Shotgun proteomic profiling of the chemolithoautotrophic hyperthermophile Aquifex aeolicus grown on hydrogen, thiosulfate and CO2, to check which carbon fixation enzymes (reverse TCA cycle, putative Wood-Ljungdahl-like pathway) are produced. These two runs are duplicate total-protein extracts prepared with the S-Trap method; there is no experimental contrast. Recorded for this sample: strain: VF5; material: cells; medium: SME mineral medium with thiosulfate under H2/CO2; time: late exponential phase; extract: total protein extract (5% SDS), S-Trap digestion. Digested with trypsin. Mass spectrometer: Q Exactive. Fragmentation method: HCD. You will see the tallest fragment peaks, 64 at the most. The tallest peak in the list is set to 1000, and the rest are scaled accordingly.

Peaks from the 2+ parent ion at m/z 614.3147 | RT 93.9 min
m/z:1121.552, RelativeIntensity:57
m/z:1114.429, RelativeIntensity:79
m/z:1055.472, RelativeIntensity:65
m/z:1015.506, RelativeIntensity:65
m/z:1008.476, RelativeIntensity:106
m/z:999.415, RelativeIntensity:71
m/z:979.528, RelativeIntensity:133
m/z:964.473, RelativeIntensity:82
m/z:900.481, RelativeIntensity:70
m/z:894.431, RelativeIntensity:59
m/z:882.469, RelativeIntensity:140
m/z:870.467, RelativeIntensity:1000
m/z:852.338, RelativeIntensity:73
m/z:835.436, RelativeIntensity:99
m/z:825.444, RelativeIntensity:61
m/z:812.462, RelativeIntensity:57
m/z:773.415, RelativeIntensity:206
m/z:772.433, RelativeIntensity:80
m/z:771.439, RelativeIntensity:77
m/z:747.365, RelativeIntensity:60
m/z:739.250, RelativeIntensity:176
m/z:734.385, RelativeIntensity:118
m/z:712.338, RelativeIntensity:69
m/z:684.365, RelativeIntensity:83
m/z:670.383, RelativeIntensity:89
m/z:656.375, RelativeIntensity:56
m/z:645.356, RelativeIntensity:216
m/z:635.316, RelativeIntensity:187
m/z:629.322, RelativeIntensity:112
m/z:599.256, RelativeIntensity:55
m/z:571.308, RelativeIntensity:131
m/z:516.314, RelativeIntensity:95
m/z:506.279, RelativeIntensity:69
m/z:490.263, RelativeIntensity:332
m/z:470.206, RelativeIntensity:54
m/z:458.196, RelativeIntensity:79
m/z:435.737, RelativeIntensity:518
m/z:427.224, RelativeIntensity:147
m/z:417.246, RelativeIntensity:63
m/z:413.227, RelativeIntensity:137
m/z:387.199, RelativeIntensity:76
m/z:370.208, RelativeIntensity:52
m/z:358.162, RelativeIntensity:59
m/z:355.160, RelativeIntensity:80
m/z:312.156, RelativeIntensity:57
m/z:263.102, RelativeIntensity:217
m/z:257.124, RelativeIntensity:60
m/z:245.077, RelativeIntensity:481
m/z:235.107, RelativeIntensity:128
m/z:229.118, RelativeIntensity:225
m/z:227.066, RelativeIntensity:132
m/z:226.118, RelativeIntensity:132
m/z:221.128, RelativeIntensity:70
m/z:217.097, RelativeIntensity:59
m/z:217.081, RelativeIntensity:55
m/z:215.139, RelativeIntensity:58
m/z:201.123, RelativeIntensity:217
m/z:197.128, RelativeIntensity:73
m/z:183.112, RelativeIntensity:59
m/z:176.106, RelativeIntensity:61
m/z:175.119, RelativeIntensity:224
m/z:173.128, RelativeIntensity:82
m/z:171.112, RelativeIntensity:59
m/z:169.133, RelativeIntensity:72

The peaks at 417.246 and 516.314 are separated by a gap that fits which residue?
The gap equals 99.068 and corresponds to valine (V), which has a residue mass of 99.068.

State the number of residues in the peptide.
Peptide length = 10 residues.

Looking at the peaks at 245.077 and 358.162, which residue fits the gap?
It works out to 113.085, which fits leucine or isoleucine (L/I) (residue mass 113.084).

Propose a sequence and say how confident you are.
1. EDIPQEVLER, high, 99%

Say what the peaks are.
870.467 (y_7+), 435.737 (y_7++), 245.077 (b_2+), 175.119 (y_1+), 645.356 (y_5+), 773.415 (y_6+), 427.224 (y_7-NH3++), 227.066 (b_2-H2O+), 516.314 (y_4+), 355.160 (PQE internal), 417.246 (y_3+), 358.162 (b_3+), 217.081 (a_2+)

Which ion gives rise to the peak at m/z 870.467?
It is y_7+ at m/z 870.467: the last 7 residues (PQEVLER), charge 1+.